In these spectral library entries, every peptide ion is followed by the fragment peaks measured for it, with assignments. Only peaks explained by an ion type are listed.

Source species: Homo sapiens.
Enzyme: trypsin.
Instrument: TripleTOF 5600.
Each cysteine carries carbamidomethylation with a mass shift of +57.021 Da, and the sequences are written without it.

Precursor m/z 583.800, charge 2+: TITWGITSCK
86.097 59 Imm-L/I
187.150 72 a2
215.143 28 b2
394.181 54 y3
495.230 52 y4
608.312 33 y5
665.322 39 y6
851.419 47 y7
952.454 100 y8
1002.457 20 b9-18
Reliability: 99%